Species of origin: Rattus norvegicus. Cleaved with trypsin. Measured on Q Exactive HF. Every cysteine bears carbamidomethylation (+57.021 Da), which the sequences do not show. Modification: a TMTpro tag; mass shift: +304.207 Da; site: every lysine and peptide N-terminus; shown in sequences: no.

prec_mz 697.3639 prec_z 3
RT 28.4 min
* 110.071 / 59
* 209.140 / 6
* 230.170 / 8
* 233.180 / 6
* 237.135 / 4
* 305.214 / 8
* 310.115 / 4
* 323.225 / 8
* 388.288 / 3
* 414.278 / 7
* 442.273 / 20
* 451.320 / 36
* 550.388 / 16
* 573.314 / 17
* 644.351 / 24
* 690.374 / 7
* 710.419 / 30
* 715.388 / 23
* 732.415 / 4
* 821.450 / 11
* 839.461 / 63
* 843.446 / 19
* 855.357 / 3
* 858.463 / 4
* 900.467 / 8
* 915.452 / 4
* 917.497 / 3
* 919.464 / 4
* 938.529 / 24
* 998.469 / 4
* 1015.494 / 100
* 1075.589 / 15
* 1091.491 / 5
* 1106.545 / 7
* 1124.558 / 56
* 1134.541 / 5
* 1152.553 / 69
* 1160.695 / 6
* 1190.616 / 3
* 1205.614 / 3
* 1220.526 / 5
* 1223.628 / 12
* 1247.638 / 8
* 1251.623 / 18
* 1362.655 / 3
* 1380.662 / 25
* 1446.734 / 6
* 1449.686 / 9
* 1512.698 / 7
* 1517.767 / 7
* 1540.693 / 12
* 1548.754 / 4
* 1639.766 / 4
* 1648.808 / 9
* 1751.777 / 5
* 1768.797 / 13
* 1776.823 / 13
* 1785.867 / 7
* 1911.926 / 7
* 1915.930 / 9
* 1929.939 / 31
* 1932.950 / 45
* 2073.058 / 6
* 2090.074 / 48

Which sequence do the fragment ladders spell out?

Precursor m/z 697.3639, charge 3+, neutral mass 2089.070 Da.

y ladder as read from the C-terminus, with water plus a proton (19.018) as the base:
y1 451.320: +432.302 = K(+304.21)
y2 550.388: +99.068 = V
y3 710.419: +160.031 = C(+57.02)
y4 839.461: +129.042 = E
y5 938.529: +99.068 = V
y6 1075.589: +137.060 = H
y7 1190.616: +115.027 = D
y8 1247.638: +57.022 = G
y10 1446.734: +199.096 = a gap that fits A + Q (order open)
y11 1517.767: +71.033 = A
y12 1648.808: +131.041 = M
Mass difference, last y ion to MH+: 441.27 = H with the terminal +304.21

Stepping through the b ions from the N-terminus, beginning from a proton (1.007):
b1 442.273: +441.266 = H with the terminal +304.21
b2 573.314: +131.041 = M
b3 644.351: +71.037 = A
b4 715.388: +71.037 = A
b5 843.446: +128.058 = Q
b6 900.467: +57.021 = G
b7 1015.494: +115.027 = D
b8 1152.553: +137.059 = H
b9 1251.623: +99.070 = V
b10 1380.662: +129.039 = E
b11 1540.693: +160.031 = C(+57.02)
b12 1639.766: +99.073 = V
From the last b ion to the whole peptide (MH+, less water): 432.30 = K(+304.21)

Peptide match HMAAQGDHVECVK; calc. mass 2089.069 Da.

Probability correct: 0.99
Fragment ions:
110.071 H immonium
209.140 int HV-28
237.135 int HV
305.214 tag ion
310.115 int GDH
414.278 a1
442.273 b1
451.320 y1
550.388 y2
573.314 b2
644.351 b3
710.419 y3
715.388 b4
821.450 y4-18
839.461 y4
843.446 b5
900.467 b6
938.529 y5
998.469 b7-17
1015.494 b7
1075.589 y6
1124.558 a8
1134.541 b8-18
1152.553 b8
1190.616 y7
1223.628 a9
1247.638 y8
1251.623 b9
1362.655 b10-18
1380.662 b10
1446.734 y10
1512.698 a11
1517.767 y11
1540.693 b11
1639.766 b12
1648.808 y12
2090.074 precursor